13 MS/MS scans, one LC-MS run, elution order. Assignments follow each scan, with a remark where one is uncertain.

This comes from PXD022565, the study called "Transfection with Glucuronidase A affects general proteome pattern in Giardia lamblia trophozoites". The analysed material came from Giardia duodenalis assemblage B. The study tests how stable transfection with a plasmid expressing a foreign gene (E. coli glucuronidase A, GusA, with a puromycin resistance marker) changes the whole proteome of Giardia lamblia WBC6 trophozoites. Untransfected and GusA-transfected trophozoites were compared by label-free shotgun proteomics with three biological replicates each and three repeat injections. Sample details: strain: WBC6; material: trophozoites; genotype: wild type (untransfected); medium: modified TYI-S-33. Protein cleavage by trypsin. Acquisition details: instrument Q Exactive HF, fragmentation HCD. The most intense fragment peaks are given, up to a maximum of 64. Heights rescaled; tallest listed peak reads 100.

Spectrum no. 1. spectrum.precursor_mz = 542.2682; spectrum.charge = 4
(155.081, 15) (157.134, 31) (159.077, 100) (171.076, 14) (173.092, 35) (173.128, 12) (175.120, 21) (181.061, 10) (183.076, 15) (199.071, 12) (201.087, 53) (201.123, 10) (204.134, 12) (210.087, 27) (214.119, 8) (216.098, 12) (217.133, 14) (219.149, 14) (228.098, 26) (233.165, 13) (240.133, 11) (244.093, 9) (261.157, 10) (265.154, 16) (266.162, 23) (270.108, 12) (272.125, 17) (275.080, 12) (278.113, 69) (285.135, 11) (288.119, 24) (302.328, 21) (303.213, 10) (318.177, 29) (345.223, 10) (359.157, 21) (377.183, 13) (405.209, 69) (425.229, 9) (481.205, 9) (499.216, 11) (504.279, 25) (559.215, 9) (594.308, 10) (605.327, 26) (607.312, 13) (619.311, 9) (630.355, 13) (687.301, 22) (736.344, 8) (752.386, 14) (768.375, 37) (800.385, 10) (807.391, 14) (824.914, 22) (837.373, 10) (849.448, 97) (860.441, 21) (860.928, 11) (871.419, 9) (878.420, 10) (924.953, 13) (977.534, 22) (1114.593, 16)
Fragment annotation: 204.13 y2 +GK, 261.16 y3 +G, 318.18 y4 +G, 405.21 y5 +S, 504.28 y6 +V, 605.33 y7 +T, 752.39 y8 +F, 849.45 y9 +P, 425.23 y9(2+), 977.53 y10 +K, 1114.59 y11 +H, 768.38 y14(2+) +C(+57.02)NF, 824.91 y15(2+) +I, 860.44 y16(2+) +A, 924.95 y17(2+) +E, 159.08 b2 +GT, 228.10 b3-H2O, 499.22 b6-H2O, 173.09 internal-AE-CO, 173.13 internal-TV-CO, 183.08 internal-AE-H2O, 201.09 internal-AE, 201.12 internal-TV, 266.16 internal-HK, 270.11 internal-SAE-H2O, 272.13 internal-AEA, 275.08 internal-C(+57.02)N, 285.14 internal-FH, 288.12 internal-SAE, 359.16 internal-SAEA
Potential peptides:
  GTSAEAIC(+57.02)NFHKPFTVSGGGK with an M+1 precursor [99%]
Residues the ladder does not order: G1-T2, S3-A4, C8-F10, G20-K21

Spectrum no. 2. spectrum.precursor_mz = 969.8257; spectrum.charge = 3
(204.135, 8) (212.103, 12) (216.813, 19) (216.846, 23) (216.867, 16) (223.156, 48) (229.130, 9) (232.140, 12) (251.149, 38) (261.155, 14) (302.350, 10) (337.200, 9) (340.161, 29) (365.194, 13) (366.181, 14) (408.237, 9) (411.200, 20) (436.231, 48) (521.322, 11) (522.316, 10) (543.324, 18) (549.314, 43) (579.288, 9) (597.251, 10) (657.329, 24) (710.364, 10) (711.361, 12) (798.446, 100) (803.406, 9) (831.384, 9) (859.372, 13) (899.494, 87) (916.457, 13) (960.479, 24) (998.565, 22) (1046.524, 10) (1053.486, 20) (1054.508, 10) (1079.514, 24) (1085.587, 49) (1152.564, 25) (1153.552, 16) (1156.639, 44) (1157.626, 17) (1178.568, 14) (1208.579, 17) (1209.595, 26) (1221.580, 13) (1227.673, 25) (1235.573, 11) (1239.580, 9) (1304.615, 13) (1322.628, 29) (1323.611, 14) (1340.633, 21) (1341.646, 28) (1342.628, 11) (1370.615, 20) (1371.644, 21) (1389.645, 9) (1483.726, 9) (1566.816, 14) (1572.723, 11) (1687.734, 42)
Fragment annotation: 543.32 y5, 798.45 y8 +PSA, 899.49 y9 +T, 998.57 y10 +V, 1085.59 y11 +S, 1156.64 y12 +A, 1227.67 y13 +A, 1566.82 y16 +PNQ, 579.29 b5, 1053.49 b10, 1152.56 b11 +V, 1239.58 b12 +S, 1340.63 b13 +T, 229.13 y2-NH3, 1221.58 b12-H2O, 1322.63 b13-H2O, 1323.61 b13-NH3, 831.38 b16-H2O(2+), 340.16 internal-PNQ, 411.20 internal-PNQA, 1341.65 b13+i
Potential peptides:
  EQLHATSTGQVSTPNQAASVTPSAPLSAR with an M+1 precursor [90%]
Residues the ladder does not order: E1-A5, T6-Q10, P14-Q16, P22-A24, P25-R29

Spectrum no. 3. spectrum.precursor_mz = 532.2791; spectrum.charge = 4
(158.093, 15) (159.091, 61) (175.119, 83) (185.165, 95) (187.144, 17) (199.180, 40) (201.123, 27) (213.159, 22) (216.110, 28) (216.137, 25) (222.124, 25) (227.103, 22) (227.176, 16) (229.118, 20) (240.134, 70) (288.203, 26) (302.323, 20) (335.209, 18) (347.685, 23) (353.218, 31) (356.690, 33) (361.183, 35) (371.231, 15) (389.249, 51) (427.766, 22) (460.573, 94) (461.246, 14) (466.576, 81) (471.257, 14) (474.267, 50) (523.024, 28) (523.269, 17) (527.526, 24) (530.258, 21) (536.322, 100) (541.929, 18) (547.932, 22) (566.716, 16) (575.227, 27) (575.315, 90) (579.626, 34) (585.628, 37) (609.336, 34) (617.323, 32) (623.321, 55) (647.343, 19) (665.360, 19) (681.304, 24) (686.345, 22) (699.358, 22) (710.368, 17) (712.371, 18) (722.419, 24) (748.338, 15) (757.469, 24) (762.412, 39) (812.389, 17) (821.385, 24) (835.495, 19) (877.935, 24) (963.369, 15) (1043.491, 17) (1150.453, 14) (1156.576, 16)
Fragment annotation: 175.12 y1 +R, 361.18 y3 +GE, 474.27 y4 +L, 575.32 y5 +T, 712.37 y6 +H, 356.69 y6(2+), 699.36 y12(2+), 466.58 y12(3+), 547.93 y14(3+) +ED, 877.94 y15(2+) +L, 585.63 y15(3+), 623.32 y16(3+) +L, 371.23 b3 +EKL, 158.09 y1-NH3, 347.69 y6-H2O(2+), 240.13 b2-H2O, 353.22 b3-H2O, 710.37 b6-H2O, 527.53 precursor-H2O(4+)
Potential peptides:
  EKLLEDTRDELAHTLGER with an M+1 precursor [99%]
Residues the ladder does not order: E1-K2, E5-D6, T7-A12, G16-E17

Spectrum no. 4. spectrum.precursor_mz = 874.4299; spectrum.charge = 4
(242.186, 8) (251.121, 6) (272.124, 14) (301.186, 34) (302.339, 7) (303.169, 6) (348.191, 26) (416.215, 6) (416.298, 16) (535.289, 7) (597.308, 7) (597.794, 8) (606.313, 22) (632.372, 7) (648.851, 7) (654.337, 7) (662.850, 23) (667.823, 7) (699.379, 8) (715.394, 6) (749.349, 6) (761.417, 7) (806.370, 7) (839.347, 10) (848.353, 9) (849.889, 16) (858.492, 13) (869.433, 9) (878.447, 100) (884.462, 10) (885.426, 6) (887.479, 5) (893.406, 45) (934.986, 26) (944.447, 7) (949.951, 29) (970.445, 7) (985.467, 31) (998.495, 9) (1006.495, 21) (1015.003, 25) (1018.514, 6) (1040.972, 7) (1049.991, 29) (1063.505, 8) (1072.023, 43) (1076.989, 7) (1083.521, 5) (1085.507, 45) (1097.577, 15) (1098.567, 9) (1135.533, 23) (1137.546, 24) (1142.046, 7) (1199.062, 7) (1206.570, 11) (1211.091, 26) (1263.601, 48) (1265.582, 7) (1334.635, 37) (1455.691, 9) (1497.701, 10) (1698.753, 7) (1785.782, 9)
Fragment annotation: 416.30 y3 +LKR, 632.37 y5 +TD, 761.42 y6 +E, 1006.50 y8 +MN, 1135.53 y9 +E, 1206.57 y10 +A, 1263.60 y11 +G, 1334.64 y12 +A, 667.82 y12(2+), 1497.70 y13 +Y, 749.35 y13(2+), 806.37 y14(2+) +N, 1698.75 y15 +S, 849.89 y15(2+), 1785.78 y16 +S, 893.41 y16(2+), 949.95 y17(2+) +L, 985.47 y18(2+) +A, 1049.99 y19(2+) +E, 1085.51 y20(2+) +A, 1142.05 y21(2+) +I, 1199.06 y22(2+) +N, 242.19 b2 +LK, 699.38 b8, 884.46 b10 +GQ, 998.50 b12 +GG, 1097.58 b13 +V, 606.31 b14(2+) +N, 662.85 b15(2+) +I, 1040.97 y19-H2O(2+), 1076.99 y20-NH3(2+), 597.31 b14-H2O(2+), 597.79 b14-NH3(2+), 654.34 b15-NH3(2+), 1072.02 b23-NH3(2+), 272.12 internal-AEA
Potential peptides:
  LKGGAGSQGQGGVNIAEALSSNYAGAEMNETDLKR with an M+1 precursor [99%]
Residues the ladder does not order: L1-K2, G3-Q8, G9-Q10, M28-N29, T31-D32, L33-R35

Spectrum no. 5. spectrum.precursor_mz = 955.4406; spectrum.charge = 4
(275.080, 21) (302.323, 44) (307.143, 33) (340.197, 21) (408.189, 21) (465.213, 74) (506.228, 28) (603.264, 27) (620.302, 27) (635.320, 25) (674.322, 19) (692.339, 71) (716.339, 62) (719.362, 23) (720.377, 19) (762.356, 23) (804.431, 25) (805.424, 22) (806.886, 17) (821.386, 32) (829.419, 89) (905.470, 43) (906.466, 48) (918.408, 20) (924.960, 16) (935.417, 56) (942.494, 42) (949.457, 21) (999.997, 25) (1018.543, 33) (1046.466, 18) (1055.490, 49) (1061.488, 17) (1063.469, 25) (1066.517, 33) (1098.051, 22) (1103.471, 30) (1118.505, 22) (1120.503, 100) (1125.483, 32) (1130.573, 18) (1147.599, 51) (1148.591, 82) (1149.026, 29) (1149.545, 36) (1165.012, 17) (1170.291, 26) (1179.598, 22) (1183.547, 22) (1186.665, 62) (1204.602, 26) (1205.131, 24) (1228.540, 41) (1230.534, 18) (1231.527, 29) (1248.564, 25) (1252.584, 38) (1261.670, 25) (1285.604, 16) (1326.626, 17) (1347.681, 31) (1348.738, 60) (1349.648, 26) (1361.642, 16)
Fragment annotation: 307.14 y2 +C(+57.02)K, 408.19 y3 +T, 465.21 y4 +G, 635.32 y6 +GI, 692.34 y7 +G, 821.39 y8 +E, 935.42 y9 +N, 1063.47 y10 +Q, 1120.50 y11 +G, 1248.56 y12 +Q, 1361.64 y13 +L, 1165.01 y20(2+), 603.26 b5, 716.34 b6 +I, 829.42 b7 +I, 942.49 b8 +I, 1055.49 b19(2+), 1228.54 b21(2+) +WC(+57.02), 1061.49 b28(3+), 674.32 y7-H2O, 918.41 y9-NH3, 1046.47 y10-NH3, 1103.47 y11-NH3, 1230.53 y12-H2O, 1231.53 y12-NH3, 1285.60 b12-NH3, 275.08 internal-C(+57.02)N
Potential peptides:
  KC(+57.02)NAEIIIGSTDSVYSHYAWC(+57.02)LQGQNEGGIGTC(+57.02)K with an M+2 precursor [99%]
Residues the ladder does not order: K1-E5, G9-V14, Y15-A19, W20-C21, G29-I30, C33-K34

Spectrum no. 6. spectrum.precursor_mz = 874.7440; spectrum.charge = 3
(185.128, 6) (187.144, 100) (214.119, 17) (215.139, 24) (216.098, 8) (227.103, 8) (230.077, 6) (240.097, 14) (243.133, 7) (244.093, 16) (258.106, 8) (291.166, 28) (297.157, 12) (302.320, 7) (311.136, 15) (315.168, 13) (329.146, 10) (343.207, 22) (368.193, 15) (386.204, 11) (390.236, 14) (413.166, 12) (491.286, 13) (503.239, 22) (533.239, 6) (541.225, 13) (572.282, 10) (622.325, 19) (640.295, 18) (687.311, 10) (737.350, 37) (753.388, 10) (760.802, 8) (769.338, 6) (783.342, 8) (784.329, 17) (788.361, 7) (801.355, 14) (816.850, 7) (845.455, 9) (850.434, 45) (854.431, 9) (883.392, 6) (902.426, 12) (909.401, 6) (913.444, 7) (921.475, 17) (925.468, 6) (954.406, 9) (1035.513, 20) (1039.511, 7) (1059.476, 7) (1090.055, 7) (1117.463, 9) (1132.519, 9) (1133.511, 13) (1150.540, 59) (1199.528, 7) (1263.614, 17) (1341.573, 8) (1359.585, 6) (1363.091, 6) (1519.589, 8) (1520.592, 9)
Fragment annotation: 291.17 y3 +GSK, 390.24 y4 +V, 491.29 y5 +T, 622.33 y6 +M, 737.35 y7 +D, 850.43 y8 +L, 921.48 y9 +A, 1035.51 y10 +N, 1150.54 y11 +D, 1263.61 y12 +I, 214.12 b2 +VN, 315.17 b3 +T, 386.20 b4 +A, 572.28 b5 +W, 687.31 b6 +D, 801.36 b7 +N, 1132.52 y11-H2O, 1133.51 y11-NH3, 297.16 b3-H2O, 368.19 b4-H2O, 783.34 b7-H2O, 784.33 b7-NH3, 185.13 internal-AL, 216.10 internal-NT, 230.08 internal-DN, 244.09 internal-DQ
Potential peptides:
  VNTAWDNP(+15.99)EADQIDNALDMTVGSK with an M+2 precursor [90%]
Residues the ladder does not order: V1-N2, P8-Q12, G22-K24

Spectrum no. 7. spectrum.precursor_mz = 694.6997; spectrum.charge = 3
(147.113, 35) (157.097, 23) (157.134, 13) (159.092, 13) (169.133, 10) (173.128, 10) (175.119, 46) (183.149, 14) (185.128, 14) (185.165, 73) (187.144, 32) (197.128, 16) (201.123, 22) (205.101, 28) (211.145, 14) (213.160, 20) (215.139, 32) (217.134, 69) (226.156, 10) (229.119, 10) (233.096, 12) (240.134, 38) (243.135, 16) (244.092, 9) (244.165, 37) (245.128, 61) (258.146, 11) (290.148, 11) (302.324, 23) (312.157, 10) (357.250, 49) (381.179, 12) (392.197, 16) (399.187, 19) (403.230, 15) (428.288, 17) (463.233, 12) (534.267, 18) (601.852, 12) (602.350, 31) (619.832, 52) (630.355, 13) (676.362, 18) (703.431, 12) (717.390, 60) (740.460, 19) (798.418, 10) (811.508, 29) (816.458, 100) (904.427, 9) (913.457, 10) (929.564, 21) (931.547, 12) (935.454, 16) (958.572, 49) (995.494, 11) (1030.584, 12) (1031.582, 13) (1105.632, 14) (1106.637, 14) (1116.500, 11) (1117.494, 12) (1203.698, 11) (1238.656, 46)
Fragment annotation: 147.11 y1 +K, 244.17 y2 +P, 798.42 y8, 1238.66 y12, 619.83 y12(2+), 258.15 b2 +(+43.01)-TI, 226.16 y2-H2O, 240.13 b2-H2O
Potential peptides:
  (+43.01)-TISDLTGIPLVMHGSSSVPK [30%]

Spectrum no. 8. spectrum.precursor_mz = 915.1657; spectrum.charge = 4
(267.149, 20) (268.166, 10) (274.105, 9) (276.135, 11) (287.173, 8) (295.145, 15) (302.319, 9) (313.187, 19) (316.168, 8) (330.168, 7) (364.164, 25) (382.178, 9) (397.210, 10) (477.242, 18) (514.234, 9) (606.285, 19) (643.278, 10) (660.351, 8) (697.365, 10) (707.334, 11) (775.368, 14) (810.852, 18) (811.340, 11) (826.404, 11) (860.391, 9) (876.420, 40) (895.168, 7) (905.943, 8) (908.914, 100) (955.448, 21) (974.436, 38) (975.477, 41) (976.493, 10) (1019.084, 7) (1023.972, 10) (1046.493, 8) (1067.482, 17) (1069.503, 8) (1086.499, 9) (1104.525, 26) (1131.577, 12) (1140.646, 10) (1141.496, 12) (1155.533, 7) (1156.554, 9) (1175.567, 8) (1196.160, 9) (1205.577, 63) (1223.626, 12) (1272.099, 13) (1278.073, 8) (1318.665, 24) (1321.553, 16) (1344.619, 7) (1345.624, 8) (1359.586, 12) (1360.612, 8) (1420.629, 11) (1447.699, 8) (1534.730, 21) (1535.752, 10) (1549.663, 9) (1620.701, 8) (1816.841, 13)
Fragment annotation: 364.16 y3 +C(+57.02)GK, 477.24 y4 +I, 606.29 y5 +E, 707.33 y6 +T, 1046.49 y9 +TTH, 1321.55 y11 +DC(+57.02), 1420.63 y12 +V, 1549.66 y13 +E, 1620.70 y14 +A, 810.85 y14(2+), 860.39 y15(2+) +V, 1816.84 y16 +P, 908.91 y16(2+), 974.44 y17(2+) +M, 1023.97 y18(2+) +V, 1067.48 y19(2+) +S, 313.19 b3 +QLA, 697.37 b6 +PTW, 826.40 b7 +E, 955.45 b8 +E, 268.17 internal-PVA, 274.11 internal-SGE, 397.21 internal-PVAE
Potential peptides:
  QLAPTWEEM(+15.99)SGEFSVMPVAEVDC(+57.02)TTHTEIC(+57.02)GK with an M+2 precursor [90%]
Residues the ladder does not order: Q1-A3, P4-W6, M9-F13, D22-C23, T24-H26, C30-K32

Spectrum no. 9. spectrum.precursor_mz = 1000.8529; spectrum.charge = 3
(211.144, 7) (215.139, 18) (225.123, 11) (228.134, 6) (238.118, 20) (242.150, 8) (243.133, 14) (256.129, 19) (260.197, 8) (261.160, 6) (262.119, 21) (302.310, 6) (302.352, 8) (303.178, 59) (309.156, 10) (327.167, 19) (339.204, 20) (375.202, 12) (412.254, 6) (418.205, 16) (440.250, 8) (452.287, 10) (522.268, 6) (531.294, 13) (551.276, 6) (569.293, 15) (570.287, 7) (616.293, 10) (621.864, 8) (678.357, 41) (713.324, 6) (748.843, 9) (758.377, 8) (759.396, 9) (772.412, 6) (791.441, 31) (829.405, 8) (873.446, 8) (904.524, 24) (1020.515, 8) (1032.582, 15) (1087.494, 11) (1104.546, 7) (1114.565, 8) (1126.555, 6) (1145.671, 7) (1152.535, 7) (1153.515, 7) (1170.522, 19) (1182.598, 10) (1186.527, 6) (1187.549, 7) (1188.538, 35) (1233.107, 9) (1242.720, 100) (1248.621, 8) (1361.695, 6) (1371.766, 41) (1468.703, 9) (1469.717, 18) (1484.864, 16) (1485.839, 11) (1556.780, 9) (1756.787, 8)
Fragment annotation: 303.18 y2 +QR, 418.21 y3 +D, 531.29 y4 +L, 678.36 y5 +F, 791.44 y6 +I, 904.52 y7 +L, 1032.58 y8 +Q, 1145.67 y9 +L, 1242.72 y10 +P, 621.86 y10(2+), 1371.77 y11 +E, 243.13 b2 +EL, 829.41 b7, 1087.49 b9 +EE, 1188.54 b10 +T, 1104.55 b20(2+), 225.12 b2-H2O, 1170.52 b10-H2O, 713.32 b13-H2O(2+), 748.84 b14-H2O(2+), 215.14 a2, 211.14 internal-PL, 238.12 internal-TPG-H2O, 242.15 internal-LQ, 256.13 internal-TPG, 261.16 internal-IF, 327.17 internal-PGTA, 339.20 internal-PLQ, 440.25 internal-PGTAI, 452.29 internal-PLQL, 569.29 internal-PGTAIE
Potential peptides:
  ELDSQKQEETPGTAIEPLQLIFLDQR with an M+2 precursor [90%]
Residues the ladder does not order: E1-L2, D3-Q7, P11-I15, Q25-R26

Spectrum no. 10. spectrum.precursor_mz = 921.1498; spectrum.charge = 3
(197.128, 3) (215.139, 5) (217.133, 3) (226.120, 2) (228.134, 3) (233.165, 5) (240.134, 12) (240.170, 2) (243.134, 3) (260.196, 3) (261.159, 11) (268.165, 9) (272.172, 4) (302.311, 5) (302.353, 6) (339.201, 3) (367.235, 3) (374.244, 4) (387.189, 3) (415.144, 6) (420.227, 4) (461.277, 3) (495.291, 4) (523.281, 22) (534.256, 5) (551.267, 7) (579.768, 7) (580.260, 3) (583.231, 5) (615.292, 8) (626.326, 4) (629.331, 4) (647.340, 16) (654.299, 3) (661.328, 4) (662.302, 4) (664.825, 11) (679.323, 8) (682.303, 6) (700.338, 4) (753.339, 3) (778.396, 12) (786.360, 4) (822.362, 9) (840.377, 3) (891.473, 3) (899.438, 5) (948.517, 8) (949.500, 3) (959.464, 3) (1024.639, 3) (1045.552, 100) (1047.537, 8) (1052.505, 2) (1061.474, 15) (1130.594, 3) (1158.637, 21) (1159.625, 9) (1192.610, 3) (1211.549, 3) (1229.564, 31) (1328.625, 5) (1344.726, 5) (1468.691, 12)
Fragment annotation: 260.20 y2 +IK, 420.23 y3 +C(+57.02), 551.27 y4 +M, 679.32 y5 +Q, 778.40 y6 +V, 891.47 y7 +I, 1045.55 y9 +PG, 523.28 y9(2+), 1158.64 y10 +L, 1344.73 y12 +SV, 261.16 b2 +LF, 374.24 b3 +L, 461.28 b4 +S, 647.34 b6 +GE, 1061.47 b10, 662.30 y5-NH3, 629.33 b6-H2O, 233.17 a2, 228.13 internal-VQ, 268.17 internal-LPG, 367.24 internal-VLPG, 387.19 internal-LSGE, 415.14 internal-PDSD, 495.29 internal-PGIVQ
Potential peptides:
  LFLSGEPDSDP(+15.99)AVASVLPGIVQMC(+57.02)IK with an M+2 precursor [85%]
Residues the ladder does not order: L1-F2, G5-E6, P7-D10, P11-A14, S15-V16, P18-G19, I25-K26

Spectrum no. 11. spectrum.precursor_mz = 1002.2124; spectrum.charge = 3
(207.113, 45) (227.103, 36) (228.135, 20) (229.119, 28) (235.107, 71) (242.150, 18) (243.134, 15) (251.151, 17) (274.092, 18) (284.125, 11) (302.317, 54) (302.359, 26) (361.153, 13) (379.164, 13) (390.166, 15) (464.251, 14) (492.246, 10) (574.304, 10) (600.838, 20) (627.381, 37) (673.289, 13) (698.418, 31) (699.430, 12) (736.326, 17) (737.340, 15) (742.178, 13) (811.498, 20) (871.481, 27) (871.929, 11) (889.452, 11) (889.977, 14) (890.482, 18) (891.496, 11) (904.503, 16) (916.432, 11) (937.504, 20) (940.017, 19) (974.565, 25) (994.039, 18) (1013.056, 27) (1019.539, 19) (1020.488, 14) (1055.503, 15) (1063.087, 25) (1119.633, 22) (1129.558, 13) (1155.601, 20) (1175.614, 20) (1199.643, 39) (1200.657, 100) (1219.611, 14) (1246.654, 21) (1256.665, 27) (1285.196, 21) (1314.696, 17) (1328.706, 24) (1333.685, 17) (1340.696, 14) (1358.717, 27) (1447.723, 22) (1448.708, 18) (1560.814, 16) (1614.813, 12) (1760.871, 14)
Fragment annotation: 904.50 y7, 1019.54 y8 +D, 1175.61 y10 +GV, 1246.65 y11 +A, 1333.69 y12 +S, 1447.72 y13 +N, 1560.81 y14 +L, 1199.64 y22(2+), 235.11 b2 +YA, 492.25 b5 +LSG, 1614.81 y15-NH3, 207.11 a2, 464.25 a5, 228.14 internal-GLG
Potential peptides:
  YALSGLGNLQLLQALNSAGVDC(+57.02)LQSLRK with an M+2 precursor [55%]
  YALSGLGNLQLLQ(+0.98)ALNSAGVDC(+57.02)LQSLRK with an M+1 precursor [25%]
  YALSGLGNLQLLQALN(+0.98)SAGVDC(+57.02)LQSLRK with an M+1 precursor [10%]
Deamidation and a 13C precursor both add about 1 Da.

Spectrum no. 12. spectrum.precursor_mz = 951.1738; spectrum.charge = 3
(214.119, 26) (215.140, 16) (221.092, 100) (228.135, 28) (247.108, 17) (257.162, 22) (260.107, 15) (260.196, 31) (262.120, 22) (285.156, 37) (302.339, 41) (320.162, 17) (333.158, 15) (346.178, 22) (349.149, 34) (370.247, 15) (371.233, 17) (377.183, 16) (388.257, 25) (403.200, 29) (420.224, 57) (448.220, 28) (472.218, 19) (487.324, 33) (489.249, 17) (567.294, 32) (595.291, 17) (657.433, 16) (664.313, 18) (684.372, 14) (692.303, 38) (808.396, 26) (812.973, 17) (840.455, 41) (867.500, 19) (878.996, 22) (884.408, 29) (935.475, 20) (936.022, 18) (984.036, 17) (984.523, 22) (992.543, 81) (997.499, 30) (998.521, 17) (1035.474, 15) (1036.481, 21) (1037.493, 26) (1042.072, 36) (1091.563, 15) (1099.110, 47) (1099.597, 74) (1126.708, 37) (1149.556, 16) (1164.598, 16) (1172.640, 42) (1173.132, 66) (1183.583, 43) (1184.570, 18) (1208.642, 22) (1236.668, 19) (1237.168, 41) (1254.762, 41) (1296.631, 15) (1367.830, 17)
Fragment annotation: 884.41 y7, 997.50 y8 +I, 1183.58 y9 +W, 684.37 b6, 840.46 b8 +GV, 984.04 b17(2+), 371.23 a3
Potential peptides:
  RIEGLDGVKDTLEQLWISYNMIEK with an M+1 precursor [55%]

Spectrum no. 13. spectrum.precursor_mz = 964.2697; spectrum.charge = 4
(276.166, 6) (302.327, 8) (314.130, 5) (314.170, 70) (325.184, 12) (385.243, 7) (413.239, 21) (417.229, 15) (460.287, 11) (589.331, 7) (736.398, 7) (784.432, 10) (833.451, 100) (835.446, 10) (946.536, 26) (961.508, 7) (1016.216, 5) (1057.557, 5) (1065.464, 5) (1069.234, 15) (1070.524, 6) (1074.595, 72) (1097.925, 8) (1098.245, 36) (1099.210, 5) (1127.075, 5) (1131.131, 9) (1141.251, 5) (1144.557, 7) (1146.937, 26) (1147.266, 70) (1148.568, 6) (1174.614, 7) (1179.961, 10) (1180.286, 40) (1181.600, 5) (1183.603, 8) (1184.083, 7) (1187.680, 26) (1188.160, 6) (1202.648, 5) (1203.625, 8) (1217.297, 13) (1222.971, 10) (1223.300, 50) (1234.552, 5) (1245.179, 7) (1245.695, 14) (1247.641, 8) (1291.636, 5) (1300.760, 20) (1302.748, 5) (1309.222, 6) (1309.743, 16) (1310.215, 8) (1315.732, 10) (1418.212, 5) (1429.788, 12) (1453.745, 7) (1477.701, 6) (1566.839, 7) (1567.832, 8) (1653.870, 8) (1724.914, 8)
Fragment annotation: 276.17 y2 +TR, 460.29 y4 +AL, 589.33 y5 +E, 736.40 y6 +F, 833.45 y7 +P, 417.23 y7(2+), 946.54 y8 +L, 1074.60 y9 +Q, 1187.68 y10 +L, 1300.76 y11 +L, 1429.79 y12 +E, 1566.84 y13 +H, 1653.87 y14 +S, 1724.91 y15 +A, 1131.13 y20(2+), 1245.18 y22(2+) +DI, 1309.22 y23(2+) +K, 1097.93 y29(3+), 1146.94 y30(3+) +F, 1179.96 y31(3+) +V, 1222.97 y32(3+) +E, 314.17 b3 +AIE, 413.24 b4 +V, 1477.70 b13, 1057.56 y9-NH3, 385.24 a4, 325.18 internal-LPN, 1147.27 y30(3+)+i, 1180.29 y31(3+)+i, 1223.30 y32(3+)+i, 1567.83 y13+i
Potential peptides:
  AIEVFSC(+57.02)AENLKDILPNLVASHELLQLPFEALTR with an M+3 precursor [85%]
  AIEVFSC(+57.02)AENLKDILPN(+0.98)LVASHELLQLPFEALTR with an M+2 precursor [10%]
Deamidation and a 13C precursor both add about 1 Da.
Residues the ladder does not order: A1-I2, S6-L11, L15-V19, A31-L32, T33-R34